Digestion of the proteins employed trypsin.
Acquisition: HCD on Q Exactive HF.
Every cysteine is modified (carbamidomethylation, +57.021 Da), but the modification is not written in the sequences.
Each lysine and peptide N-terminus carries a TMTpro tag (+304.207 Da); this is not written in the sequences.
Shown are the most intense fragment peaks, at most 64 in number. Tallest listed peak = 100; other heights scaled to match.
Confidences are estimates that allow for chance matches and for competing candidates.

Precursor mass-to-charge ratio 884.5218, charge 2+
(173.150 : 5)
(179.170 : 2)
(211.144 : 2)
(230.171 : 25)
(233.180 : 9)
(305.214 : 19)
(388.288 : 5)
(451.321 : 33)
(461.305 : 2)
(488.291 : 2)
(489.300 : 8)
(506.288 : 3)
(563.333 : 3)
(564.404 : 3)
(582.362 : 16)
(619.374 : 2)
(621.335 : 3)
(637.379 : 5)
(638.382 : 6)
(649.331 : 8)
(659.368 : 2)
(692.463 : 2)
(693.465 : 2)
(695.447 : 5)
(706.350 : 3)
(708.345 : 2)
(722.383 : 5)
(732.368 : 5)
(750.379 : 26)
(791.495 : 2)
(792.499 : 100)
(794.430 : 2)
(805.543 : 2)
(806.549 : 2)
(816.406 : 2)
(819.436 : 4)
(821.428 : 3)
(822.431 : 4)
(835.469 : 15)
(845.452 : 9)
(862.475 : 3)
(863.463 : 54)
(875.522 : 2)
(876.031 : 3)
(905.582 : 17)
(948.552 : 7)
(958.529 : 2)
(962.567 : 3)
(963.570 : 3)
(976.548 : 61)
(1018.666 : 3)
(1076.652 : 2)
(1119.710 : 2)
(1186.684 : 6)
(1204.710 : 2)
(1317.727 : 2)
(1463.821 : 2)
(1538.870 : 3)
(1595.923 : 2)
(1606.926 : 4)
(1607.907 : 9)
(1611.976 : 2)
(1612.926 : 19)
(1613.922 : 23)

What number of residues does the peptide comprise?
The peptide is 10 residues long.

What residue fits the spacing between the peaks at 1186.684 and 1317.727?
They sit 131.043 apart, and that matches methionine (M) (residue mass 131.040).

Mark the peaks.
211.144: int(IP), 305.214: whole tag, 451.321: y1, 461.305: a2, 489.300: b2, 582.362: y2, 621.335: a3, 649.331: b3, 695.447: y3, 722.383: a4, 732.368: b4-H2O, 750.379: b4, 792.499: y4, 835.469: a5, 845.452: b5-H2O, 863.463: b5, 875.522: prec-H2O++, 876.031: prec-H2O++ M+1, 905.582: y5, 948.552: a6, 958.529: b6-H2O, 976.548: b6, 1018.666: y6, 1119.710: y7, 1186.684: b8, 1317.727: b9

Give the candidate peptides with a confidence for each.
PSCTIIPLMK
Certainty: 0.99
Alternative assignments: none close

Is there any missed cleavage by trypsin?
None present.

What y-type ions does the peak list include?
y1, y2, y3, y4, y5, y6 and y7.

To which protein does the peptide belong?
Fatty acid synthase (FASN, P49327), residues 777 to 786.

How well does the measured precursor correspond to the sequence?
That is an error of +0.4 ppm, since the calculated m/z is 884.5215.